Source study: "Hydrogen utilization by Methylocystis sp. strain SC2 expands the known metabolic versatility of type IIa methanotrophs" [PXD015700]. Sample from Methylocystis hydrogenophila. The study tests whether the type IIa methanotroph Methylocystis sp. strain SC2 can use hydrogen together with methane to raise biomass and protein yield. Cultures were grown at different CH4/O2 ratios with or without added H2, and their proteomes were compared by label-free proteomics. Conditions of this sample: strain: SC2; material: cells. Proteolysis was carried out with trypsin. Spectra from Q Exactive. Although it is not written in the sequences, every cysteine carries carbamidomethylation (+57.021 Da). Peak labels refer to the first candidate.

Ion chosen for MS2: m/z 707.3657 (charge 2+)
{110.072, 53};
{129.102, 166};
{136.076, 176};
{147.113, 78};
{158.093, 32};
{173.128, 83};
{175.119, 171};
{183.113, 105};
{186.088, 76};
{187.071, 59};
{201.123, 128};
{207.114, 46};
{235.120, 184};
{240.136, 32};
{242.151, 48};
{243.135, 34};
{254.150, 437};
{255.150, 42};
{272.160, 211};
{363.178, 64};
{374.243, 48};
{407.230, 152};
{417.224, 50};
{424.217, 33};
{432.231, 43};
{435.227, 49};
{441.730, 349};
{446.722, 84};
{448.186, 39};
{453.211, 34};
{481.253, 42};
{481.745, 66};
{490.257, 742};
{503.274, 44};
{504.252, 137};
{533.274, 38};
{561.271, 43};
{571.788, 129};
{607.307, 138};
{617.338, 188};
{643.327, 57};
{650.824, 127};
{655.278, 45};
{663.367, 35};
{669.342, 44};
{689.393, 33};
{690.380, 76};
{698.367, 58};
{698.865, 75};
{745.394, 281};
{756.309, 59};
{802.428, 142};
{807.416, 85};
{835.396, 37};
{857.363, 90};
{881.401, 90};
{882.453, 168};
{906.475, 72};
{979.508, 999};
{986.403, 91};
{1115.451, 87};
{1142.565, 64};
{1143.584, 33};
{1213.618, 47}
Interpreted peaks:
ion	m/z
y1 +R	175.119
y4 +GGQ	417.224
y5 +S	504.252
y6 +L	617.338
y7 +Q	745.394
y8 +H	882.453
y8^2	441.730
y9 +P	979.508
y9^2	490.257
y10 +Y	1142.565
y10^2	571.788
y11 +A	1213.618
y11^2	607.307
y12^2 +S	650.824
b2 +LS	201.123
b3 +A	272.160
b4 +Y	435.227
b6 +PH	669.342
y1-17	158.093
y9-18^2	481.253
y9-17^2	481.745
b2-18	183.113
b3-18	254.150
a2	173.128
a4	407.230
precursor-18^2	698.367
internal GQ	186.088
internal PH	235.120
internal QL	242.151
internal PHQ	363.178
immonium H	110.072
immonium Y	136.076
precursor-18^2 isotope	698.865
Candidates: {"LSAYPHQLSGGQR": "firm"}
Modified residues: none; Formula: C61H96N20O19; Theoretical neutral mass: 1412.7161 Da; Matched intensity: 75%; Cleavages seen: 10 of 12; Observed mass: 1412.717 Da